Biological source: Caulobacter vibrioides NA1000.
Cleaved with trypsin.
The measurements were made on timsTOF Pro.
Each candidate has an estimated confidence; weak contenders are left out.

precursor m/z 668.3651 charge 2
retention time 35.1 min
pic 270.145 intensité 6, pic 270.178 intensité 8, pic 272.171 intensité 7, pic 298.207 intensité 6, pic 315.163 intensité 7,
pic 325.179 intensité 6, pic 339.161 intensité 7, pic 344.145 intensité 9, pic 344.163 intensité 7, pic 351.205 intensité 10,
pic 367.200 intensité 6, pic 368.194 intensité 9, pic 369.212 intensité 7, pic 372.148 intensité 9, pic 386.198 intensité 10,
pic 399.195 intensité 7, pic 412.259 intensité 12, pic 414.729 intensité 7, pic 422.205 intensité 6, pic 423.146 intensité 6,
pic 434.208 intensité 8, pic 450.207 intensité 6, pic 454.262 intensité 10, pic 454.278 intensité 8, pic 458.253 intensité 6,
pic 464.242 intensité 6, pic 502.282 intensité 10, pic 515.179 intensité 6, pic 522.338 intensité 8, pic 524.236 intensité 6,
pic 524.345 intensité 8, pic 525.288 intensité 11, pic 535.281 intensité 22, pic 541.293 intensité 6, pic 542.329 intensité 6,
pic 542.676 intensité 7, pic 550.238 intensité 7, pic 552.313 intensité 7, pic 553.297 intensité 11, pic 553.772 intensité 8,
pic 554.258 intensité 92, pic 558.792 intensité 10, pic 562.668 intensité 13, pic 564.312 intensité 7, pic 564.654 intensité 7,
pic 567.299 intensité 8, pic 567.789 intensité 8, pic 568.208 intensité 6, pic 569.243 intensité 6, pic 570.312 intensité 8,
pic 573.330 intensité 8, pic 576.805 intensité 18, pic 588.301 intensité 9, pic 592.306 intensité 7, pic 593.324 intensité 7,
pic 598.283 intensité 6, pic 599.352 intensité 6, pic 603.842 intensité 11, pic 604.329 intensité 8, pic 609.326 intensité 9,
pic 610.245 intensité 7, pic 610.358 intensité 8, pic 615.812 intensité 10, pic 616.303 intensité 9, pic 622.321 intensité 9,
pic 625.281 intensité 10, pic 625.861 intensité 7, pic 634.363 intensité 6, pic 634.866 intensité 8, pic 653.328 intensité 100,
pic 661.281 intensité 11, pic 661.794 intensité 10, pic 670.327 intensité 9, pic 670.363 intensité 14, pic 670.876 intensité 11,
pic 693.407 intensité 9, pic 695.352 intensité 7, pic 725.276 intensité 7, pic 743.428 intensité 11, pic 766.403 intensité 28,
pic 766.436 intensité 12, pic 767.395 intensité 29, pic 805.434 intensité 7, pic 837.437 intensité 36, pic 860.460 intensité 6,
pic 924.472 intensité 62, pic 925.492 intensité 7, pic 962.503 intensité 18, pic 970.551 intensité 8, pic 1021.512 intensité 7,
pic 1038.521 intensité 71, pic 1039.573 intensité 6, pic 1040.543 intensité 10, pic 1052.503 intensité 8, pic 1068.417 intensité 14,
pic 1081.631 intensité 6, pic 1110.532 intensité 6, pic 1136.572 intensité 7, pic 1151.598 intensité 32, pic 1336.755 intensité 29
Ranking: {"AIINSALVSYER": 0.99}
Formula: C59H98N16O19; Intensity explained: 42%; Bond coverage: 7 of 11; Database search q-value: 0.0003; From protein: Flagellar motor switch protein FliM (fliM, B8GXB5); Taxon: Caulobacter vibrioides; Order not shown by the fragments: A1-I2, S9-R12
Annotation:
b3	298.207
internal INS	315.163
internal INSA	386.198
b4	412.259
y3-NH3	450.207
a6	542.329
b6-H2O	552.313
b6-NH3	553.297
y4	554.258
y10-H2O 2+	567.299
y10-NH3 2+	567.789
b6	570.312
y5	653.328
y6	766.403
y7	837.437
y8	924.472
y9-NH3	1021.512
y9	1038.521
y10	1151.598